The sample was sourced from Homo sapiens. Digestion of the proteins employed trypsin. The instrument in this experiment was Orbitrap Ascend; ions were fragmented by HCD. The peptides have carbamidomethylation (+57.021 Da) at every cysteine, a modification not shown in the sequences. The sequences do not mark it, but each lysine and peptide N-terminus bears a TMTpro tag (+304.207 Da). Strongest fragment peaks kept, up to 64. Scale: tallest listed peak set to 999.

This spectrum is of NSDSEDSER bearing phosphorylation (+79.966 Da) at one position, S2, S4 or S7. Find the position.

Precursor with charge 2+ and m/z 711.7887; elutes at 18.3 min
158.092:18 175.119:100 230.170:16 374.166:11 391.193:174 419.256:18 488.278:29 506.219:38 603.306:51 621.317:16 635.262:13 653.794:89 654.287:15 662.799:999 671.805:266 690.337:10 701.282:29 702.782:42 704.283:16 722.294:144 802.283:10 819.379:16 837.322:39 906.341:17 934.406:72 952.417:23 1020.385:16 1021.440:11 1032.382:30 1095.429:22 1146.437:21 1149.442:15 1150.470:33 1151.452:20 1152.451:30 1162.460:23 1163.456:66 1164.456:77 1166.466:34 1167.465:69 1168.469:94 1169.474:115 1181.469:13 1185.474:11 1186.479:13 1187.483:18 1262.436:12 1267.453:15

site: S2 | peptide: NS[Phospho]DSEDSER. What is seen for b3 at 701.282, y6 at 722.294 and y7 at 837.322 fits S2 and does not fit S4. ion(s): y3 at 391.193, y6 at 722.294 and y7 at 837.322 | fits: S2 | does not fit: S7.

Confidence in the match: secure
Labelled peaks: p-H3PO4^2 (662.80), y3 (391.19), y6 (722.29), y1 (175.12), b6-H3PO4 (934.41), b3-H3PO4 (603.31), p-H2O^2 (702.78), y7 (837.32), y4 (506.22), b8-H3PO4 (1150.47), b6 (1032.38), b3 (701.28), b2-H3PO4 (488.28), b1 (419.26), y1-NH3 (158.09), y8-H3PO4 (906.34), b5-H3PO4 (819.38), y6-H2O (704.28), y5 (635.26), y3-NH3 (374.17), b7-H3PO4 (1021.44), b4-H3PO4 (690.34)